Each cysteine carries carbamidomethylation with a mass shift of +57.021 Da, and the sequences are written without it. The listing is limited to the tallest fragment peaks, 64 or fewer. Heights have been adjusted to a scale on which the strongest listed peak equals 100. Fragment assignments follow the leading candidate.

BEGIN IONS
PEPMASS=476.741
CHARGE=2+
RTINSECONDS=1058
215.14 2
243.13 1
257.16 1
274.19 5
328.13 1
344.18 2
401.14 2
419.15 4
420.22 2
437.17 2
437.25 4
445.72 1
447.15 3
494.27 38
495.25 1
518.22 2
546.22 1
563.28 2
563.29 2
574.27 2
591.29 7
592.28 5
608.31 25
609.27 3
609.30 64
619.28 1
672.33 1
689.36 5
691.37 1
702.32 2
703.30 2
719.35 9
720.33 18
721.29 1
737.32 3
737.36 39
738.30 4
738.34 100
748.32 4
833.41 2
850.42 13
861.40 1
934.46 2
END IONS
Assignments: 274.19 -> y2, 437.25 -> y3, 494.27 -> y4, 609.30 -> y5, 738.34 -> y6, 215.14 -> b2, 344.18 -> b3, 257.16 -> y2-NH3, 420.22 -> y3-NH3, 592.28 -> y5-NH3, 720.33 -> y6-H2O, 833.41 -> y7-H2O
Peptide: TLEN[Deamidated]GYVR
Conf.: speculative
Other possibilities: none
Observed mass: 951.467 Da

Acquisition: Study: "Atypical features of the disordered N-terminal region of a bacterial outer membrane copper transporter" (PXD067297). The biological material was derived from Caulobacter vibrioides NA1000. Caulobacter vibrioides strains with mutated or truncated PcoB (outer membrane copper transporter) and PcoA were compared by proteomics of periplasmic/outer membrane fractions. The study asks how the PcoB N-terminal domain affects PcoA and PcoB abundance and stability. Periplasmic/OM extraction with Zwittergent, FASP digestion with trypsin or trypsin/Glu-C, nanoElute C18 column, timsTOF Pro PASEF, Mascot search. Sample conditions: strain: NA1000; medium: PYE. Enzyme used for proteolysis: trypsin. The data come from timsTOF Pro.